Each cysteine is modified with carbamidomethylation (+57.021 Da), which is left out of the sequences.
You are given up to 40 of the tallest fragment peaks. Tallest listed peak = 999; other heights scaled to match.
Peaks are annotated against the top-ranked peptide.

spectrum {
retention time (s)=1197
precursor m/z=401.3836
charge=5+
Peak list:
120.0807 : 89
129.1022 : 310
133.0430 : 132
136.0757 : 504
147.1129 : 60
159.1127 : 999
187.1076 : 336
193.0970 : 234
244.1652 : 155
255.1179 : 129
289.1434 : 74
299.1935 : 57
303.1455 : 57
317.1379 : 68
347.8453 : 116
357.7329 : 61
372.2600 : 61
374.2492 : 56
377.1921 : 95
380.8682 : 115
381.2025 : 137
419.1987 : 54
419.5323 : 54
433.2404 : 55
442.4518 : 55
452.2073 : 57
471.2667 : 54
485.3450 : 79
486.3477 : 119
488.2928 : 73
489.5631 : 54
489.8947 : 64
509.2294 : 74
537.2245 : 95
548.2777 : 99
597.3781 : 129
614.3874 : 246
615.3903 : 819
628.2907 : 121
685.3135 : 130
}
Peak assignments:
y1 147.1129
y3 374.2492
y4 488.2928
y8^2 548.2777
y9^2 628.2907
y9^3 419.1987
y10^2 685.3135
y11^3 489.5631
b3 377.1921
b4 537.2245
y1-18 129.1022
y4-17 471.2667
a2 193.0970
a4 509.2294
immonium C(cam) 133.0430
immonium Y 136.0757
y9^3 isotope 419.5323
y11^3 isotope 489.8947
First choice: GYRCPNCQRCYNARK
Confidence: 99%
Elemental formula: C80H127N31O24S3
Precursor error: -0.8 ppm
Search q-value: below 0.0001
Protein: Longitudinals lacking protein, isoforms F/I/K/T-like isoform X4 (LOC113498135, A0A7E5VZX1)
Position in protein: 336-350
Protein's organism: Trichoplusia ni
Order not shown by the fragments: G1-R3, Q8-Y11, A13-R14

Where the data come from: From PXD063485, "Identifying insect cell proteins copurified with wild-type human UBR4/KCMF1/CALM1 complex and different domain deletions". Organism: Trichoplusia ni. Conditions of this sample: strain: High Five cells; material: purified recombinant human UBR4/KCMF1/CALM1 complex with copurified insect proteins; extract: HisTrap affinity and size-exclusion purification. Digestion protease: trypsin. Note that the data were acquired on Orbitrap Exploris 480 with HCD fragmentation.